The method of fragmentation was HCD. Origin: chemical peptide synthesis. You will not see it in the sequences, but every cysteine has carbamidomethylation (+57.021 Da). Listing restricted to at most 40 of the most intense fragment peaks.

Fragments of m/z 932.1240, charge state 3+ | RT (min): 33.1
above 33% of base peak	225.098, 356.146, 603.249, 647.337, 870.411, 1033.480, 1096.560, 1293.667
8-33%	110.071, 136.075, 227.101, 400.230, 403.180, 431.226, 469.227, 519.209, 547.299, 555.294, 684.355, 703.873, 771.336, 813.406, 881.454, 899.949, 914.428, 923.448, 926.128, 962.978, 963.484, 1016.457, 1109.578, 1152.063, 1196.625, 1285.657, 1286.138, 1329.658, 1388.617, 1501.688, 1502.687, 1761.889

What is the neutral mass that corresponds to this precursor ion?
2793.350 Da, obtained as 3 × (m/z − 1.00728).

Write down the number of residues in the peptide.
25 residues long.

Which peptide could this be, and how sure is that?
HSSYQPAVYPEEIPSPAKEHFPAGR
Match probability: 99%

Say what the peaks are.
- y12, 1293.667
- b5, 603.249
- y12++, 647.337
- y20++, 1096.560
- b9, 1033.480
- b2, 225.098
- b8, 870.411
- internal-PEE, 356.146
- y16++, 881.454
- y17++ isotope, 963.484
- imm. H, 110.071
- y10++, 555.294
- b12, 1388.617
- p-H2O+++, 926.128
- y4, 400.230
- y17++, 962.978
- y16, 1761.889
- y10, 1109.578
- b7, 771.336
- y13++, 703.873
- imm. Y, 136.075
- internal-PE, 227.101
- y6, 684.355
- b13 isotope, 1502.687
- y5, 547.299
- internal-YPEE, 519.209
- b13, 1501.688
- y21-NH3++, 1152.063
- y7, 813.406
- b9-NH3, 1016.457
- y11, 1196.625
- y23++, 1285.657
- internal-PAVY, 431.226
- internal-PEEI, 469.227

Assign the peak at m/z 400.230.
What appears at m/z 400.230 is y4, namely the last 4 residues (PAGR), charge 1+.